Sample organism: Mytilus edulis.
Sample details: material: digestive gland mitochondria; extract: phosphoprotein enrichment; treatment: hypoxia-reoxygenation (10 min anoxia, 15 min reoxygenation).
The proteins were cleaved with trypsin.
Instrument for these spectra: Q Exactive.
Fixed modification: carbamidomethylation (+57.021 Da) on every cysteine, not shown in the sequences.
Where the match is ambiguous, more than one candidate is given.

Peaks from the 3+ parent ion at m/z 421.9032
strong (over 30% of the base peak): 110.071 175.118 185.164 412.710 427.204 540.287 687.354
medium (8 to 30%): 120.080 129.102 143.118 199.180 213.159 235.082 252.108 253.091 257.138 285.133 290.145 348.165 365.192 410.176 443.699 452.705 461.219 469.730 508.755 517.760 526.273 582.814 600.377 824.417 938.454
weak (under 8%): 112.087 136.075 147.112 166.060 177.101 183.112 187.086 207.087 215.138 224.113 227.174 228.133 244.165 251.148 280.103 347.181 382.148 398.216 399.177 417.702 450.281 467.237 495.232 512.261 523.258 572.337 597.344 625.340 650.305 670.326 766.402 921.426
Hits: {"VLLNHFIHDR": 0.99}
Mods: none; Chemical formula: C58H90N18O14; Monoisotopic mass: 1262.6884 Da; Error: -0.5 ppm; Matched intensity: 79%; Bonds covered: 9 of 9; Taxon: Mytilus edulis; Measured neutral mass: 1262.688 Da; Residues the ladder does not order: none
What each peak is:
m/z 175.118: y1
m/z 290.145: y2
m/z 427.204: y3
m/z 540.287: y4
m/z 687.354: y5
m/z 824.417: y6
m/z 412.710: y6^2
m/z 938.454: y7
m/z 469.730: y7^2
m/z 526.273: y8^2
m/z 582.814: y9^2
m/z 213.159: b2
m/z 410.176: y3-NH3
m/z 523.258: y4-NH3
m/z 670.326: y5-NH3
m/z 921.426: y7-NH3
m/z 461.219: y7-NH3^2
m/z 517.760: y8-NH3^2
m/z 185.164: a2
m/z 199.180: LL-CO internal
m/z 224.113: NH-CO internal
m/z 227.174: LL internal
m/z 228.133: LN internal
m/z 251.148: IH internal
m/z 252.108: NH internal
m/z 253.091: HD internal
m/z 257.138: HF-CO internal
m/z 285.133: HF internal
m/z 365.192: LNH internal
m/z 398.216: HFI internal
m/z 399.177: NHF internal
m/z 512.261: LNHF internal
m/z 110.071: imm(H)
m/z 112.087: imm(R-NH3)
m/z 120.080: imm(F)